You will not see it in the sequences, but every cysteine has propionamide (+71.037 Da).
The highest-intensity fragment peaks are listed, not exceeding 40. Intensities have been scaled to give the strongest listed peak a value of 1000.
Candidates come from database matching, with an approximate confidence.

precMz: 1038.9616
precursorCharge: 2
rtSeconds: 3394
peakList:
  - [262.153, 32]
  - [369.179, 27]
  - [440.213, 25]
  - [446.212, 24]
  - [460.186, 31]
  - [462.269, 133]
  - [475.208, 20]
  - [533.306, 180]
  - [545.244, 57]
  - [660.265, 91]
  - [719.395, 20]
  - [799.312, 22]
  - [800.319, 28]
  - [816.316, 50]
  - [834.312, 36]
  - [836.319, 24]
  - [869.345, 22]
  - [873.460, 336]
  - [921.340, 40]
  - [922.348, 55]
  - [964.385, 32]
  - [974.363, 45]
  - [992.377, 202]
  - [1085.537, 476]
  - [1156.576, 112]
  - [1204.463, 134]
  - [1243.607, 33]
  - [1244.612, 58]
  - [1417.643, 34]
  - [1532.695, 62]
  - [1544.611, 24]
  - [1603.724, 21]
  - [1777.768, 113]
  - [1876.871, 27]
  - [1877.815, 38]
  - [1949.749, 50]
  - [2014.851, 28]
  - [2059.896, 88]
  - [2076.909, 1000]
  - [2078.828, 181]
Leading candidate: AEVCADCSAPDPGWASISR
Reliability: 99%
Chemical formula: C86H133N25O31S2; Theoretical neutral mass: 2075.9041 Da; Precursor error: +2.2 ppm; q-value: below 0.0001; Taxon: Homo sapiens; Neutral mass: 2075.909 Da
Matched peaks:
  2076.909 parent
  1085.537 y10
  873.460 y8
  992.377 b9
  533.306 y5
  1204.463 b11
  462.269 y4
  1777.768 y16
  1156.576 y11
  660.265 b6
  1532.695 y14
  545.244 b5
  816.316 b7-H2O
  974.363 b9-H2O
  921.340 b8
  834.312 b7
  1417.643 y13
  1243.607 y12
  964.385 a9
  262.153 y2
  460.186 VCAD internal
  1544.611 b14
  1603.724 y15
  719.395 y6

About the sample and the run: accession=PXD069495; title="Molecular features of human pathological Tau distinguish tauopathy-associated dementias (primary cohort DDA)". The sample material stems from Homo sapiens. Recorded for this sample: material: cerebral cortex; clinical group: chronic traumatic encephalopathy; extract: sarkosyl-insoluble fraction. The digesting enzyme was trypsin. Spectra were acquired on timsTOF Pro.